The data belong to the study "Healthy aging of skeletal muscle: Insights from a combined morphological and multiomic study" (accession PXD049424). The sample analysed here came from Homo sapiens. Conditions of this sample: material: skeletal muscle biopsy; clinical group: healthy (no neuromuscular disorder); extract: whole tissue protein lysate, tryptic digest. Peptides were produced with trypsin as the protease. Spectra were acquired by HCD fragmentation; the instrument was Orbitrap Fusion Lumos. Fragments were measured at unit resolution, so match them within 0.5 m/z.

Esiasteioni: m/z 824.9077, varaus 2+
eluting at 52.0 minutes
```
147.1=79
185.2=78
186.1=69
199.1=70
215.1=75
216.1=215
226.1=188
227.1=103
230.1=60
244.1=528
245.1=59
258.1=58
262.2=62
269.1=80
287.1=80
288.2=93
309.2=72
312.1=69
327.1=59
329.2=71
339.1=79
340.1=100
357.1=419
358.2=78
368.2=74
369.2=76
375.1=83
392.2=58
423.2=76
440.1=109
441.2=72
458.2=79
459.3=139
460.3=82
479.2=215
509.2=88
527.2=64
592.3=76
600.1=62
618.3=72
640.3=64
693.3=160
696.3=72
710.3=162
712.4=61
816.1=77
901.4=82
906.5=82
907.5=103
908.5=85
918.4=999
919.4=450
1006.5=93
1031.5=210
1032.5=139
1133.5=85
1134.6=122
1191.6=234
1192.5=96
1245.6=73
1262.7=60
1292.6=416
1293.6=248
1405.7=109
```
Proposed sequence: NEITC[Carbamidomethyl]LPQTISNMK (confidence 0.99)
PTMs: carbamidomethylation on C5; Elemental formula: C68H117N19O24S2; Theoretical neutral mass: 1647.7960 Da; Cleavages seen: 10 of 13; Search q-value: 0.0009; Measured neutral mass: 1647.801 Da; Stretches of unproven order: N1-E2, P7-Q8, N12-M13
Matched peaks: y8 = 918.4, b2 = 244.1, y8 M+1 = 919.4, b3 = 357.1, y11 = 1292.6, y11 M+1 = 1293.6, y10 = 1191.6, y4 = 479.2, a2 = 216.1, y9 = 1031.5, b2-18 = 226.1, y6 = 693.3, y9 M+1 = 1032.5, y12 = 1405.7, b4-18 = 440.1, b3-17 = 340.1, y10 M+1 = 1192.5, y3-17 = 375.1, y8-17 = 901.4, b4 = 458.2, y1 = 147.1, b3-18 = 339.1, b3 M+1 = 358.2, precursor-18(2+) = 816.1, y5 = 592.3, b5 = 618.3, a3 = 329.2, b5-18 = 600.1, y3 = 392.2